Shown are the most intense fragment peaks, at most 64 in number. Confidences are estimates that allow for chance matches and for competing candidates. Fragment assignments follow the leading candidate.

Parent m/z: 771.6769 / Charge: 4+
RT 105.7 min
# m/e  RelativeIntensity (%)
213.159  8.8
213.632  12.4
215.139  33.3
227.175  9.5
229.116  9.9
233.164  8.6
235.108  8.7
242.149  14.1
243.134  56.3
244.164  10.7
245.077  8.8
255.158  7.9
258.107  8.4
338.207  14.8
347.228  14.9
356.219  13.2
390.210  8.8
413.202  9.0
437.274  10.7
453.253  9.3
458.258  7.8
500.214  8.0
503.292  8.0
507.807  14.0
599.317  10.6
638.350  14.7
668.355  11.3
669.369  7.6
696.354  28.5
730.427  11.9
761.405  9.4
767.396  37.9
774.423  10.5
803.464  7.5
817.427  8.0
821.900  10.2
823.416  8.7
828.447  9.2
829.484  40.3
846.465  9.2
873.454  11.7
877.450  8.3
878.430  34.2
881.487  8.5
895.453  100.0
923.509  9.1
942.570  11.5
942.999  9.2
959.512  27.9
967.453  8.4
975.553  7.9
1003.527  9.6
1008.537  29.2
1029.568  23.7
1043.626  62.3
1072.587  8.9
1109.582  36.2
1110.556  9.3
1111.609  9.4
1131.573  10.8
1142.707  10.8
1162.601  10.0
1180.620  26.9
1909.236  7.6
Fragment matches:
347.228,y3+ +SLK
638.350,y5+ +YQ
767.396,y6+ +E
895.453,y7+ +Q
1008.537,y8+ +I
1109.582,y9+ +T
1180.620,y10+ +A
243.134,b2+ +EL
356.219,b3+ +I
458.258,y4-NH3+
877.450,y7-H2O+
878.430,y7-NH3+
1162.601,y10-H2O+
338.207,b3-H2O+
437.274,b4-H2O+
1029.568,b19-NH3++
215.139,a2+
213.159,int. IV
227.175,int. LI
242.149,int. IQ
258.107,int. QE
413.202,int. PLSD
Candidate: ELIVFPHNLKPLSDSVIATIQEYQSLK at M+1, 0.90
Modifications: none
Elemental formula: C142H228N34O42
Monoisotopic mass: 3081.6750 Da
Share of listed intensity explained: 50%
Bonds covered: 9 of 26
Neutral mass: 3082.678 Da (M+1 peak)
Stretches of unproven order: E1-L2, V4-I17, Y23-Q24, S25-K27

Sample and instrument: Organism: Homo sapiens. The digesting enzyme was trypsin. The spectra were recorded with HCD fragmentation.